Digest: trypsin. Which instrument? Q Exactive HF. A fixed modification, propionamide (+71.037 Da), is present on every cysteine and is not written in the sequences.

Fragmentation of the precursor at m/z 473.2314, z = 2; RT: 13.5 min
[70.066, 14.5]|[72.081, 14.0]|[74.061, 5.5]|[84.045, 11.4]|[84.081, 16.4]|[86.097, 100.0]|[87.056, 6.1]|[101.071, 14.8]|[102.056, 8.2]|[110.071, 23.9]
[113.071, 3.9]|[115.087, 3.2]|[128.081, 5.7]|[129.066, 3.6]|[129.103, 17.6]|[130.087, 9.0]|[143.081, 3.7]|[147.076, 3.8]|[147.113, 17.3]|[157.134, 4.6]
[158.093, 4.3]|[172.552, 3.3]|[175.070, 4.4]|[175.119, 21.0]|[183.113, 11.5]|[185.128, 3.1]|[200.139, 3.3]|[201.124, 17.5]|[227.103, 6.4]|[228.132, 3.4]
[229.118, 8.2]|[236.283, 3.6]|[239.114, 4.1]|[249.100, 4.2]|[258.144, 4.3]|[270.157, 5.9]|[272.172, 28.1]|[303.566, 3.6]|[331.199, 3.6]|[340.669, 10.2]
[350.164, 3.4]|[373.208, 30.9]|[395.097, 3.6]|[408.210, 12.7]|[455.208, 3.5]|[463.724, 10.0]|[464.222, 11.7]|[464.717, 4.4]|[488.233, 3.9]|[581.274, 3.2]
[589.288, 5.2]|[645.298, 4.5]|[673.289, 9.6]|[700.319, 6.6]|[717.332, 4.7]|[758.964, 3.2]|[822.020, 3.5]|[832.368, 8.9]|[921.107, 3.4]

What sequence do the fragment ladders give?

The neutral mass of the precursor (m/z 473.2314, 2+) is 944.448 Da.

Reading the y ions from the C-terminus, with water plus a proton (19.018) as the start:
y1 147.113: +128.095 = K
y3 373.208: +226.095 = a gap that fits E + P (order open)
y4 488.233: +115.025 = D
y5 589.288: +101.055 = T
y6 717.332: +128.044 = Q
y7 832.368: +115.036 = D
Subtracting the last y ion from MH+: 113.09 = L/I

Reading, N- to C-terminus: LDQTD(226.095 Da)K (unresolved stretches are given as masses). L stands for leucine or isoleucine, which have the same mass.

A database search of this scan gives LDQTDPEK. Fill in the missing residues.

226.095 = PE (calculated 226.095)
The whole peptide comes to 944.445 Da, against 944.448 measured.

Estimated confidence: 0.99
Interpreted peaks: immonium P 70.066, immonium T 74.061, immonium E-H2O 84.045, immonium K-NH3 84.081, immonium L/I 86.097, immonium Q 101.071, immonium E 102.056, y1-H2O 129.103, y1-NH3 130.087, y1 147.113, a2 201.124, internal PE 227.103, b2 229.118, y2-H2O 258.144, y6-H2O++ 350.164, y3 373.208, p-H2O++ 464.222, p-NH3++ 464.717, y4 488.233, y5 589.288, y6-NH3 700.319, y6 717.332, y7 832.368